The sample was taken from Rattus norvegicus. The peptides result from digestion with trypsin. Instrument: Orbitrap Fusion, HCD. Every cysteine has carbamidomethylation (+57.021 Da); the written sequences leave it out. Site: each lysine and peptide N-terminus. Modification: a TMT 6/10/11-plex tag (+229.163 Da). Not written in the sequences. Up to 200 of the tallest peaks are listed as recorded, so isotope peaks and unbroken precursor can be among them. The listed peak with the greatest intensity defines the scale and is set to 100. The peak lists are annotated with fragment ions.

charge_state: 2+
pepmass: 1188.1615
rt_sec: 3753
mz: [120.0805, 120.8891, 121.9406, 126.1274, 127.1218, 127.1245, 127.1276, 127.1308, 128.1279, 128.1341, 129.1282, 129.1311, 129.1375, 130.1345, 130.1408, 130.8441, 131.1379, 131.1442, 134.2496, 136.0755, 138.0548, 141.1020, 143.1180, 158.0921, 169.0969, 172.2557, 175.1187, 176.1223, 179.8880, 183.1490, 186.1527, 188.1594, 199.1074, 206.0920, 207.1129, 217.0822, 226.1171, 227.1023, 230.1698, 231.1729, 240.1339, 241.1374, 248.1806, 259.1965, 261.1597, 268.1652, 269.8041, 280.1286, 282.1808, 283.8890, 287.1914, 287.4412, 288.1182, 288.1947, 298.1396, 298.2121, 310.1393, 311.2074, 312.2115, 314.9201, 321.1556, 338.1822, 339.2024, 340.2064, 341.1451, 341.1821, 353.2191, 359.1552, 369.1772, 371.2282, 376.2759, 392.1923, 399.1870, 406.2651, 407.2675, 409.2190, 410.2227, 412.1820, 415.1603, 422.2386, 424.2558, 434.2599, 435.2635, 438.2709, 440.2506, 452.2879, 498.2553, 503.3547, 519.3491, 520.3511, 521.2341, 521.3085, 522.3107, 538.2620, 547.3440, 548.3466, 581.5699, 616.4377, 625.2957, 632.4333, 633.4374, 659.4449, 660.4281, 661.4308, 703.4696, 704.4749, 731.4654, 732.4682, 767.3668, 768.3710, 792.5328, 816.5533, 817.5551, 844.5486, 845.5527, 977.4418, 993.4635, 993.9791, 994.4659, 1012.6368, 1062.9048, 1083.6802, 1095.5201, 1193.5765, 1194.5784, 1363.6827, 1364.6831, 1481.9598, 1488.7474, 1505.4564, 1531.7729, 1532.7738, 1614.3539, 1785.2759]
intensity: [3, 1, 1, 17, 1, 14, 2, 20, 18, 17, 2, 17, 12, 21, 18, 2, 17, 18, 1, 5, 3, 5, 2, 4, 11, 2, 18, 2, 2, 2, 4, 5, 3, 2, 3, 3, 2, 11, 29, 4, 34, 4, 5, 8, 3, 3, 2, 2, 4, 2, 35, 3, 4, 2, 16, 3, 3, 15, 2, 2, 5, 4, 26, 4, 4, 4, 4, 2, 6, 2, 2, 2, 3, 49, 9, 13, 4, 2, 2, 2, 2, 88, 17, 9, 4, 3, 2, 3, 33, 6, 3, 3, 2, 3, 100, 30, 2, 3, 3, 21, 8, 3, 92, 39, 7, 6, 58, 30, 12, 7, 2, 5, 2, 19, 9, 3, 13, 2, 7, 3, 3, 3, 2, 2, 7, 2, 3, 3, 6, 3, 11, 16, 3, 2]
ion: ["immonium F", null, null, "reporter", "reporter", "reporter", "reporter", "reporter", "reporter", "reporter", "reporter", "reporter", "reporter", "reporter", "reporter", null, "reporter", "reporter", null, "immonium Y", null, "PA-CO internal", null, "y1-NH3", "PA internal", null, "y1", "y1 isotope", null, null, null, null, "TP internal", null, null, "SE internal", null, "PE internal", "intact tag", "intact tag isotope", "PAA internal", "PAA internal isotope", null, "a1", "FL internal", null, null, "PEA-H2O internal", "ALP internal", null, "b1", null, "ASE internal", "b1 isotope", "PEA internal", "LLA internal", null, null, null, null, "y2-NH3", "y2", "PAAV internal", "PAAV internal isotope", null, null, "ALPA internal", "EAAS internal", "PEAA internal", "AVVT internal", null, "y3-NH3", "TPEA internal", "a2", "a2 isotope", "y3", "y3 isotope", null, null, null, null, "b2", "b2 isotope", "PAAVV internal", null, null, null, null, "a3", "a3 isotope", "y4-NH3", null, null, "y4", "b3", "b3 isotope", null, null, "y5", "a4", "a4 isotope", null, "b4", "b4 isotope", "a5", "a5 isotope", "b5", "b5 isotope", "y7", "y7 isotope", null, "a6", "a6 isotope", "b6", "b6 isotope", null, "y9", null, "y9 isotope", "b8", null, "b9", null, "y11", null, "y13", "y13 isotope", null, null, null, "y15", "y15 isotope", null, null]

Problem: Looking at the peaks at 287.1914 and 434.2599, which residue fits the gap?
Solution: For a gap of 147.0685, the match is phenylalanine (F), with residue mass 147.0684.

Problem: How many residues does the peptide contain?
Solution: Residues: 21.

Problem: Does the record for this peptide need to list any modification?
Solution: None.

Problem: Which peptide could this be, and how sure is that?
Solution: GFLLALPAAVVTPEAASEAYR
Certainty: 0.99

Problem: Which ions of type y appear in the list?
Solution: y1, y2, y3, y4, y5, y7, y9, y11, y13 and y15.

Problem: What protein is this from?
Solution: Phosphatidylinositol 3-kinase regulatory subunit beta (Pik3r2, Q63788), residues 176 to 196.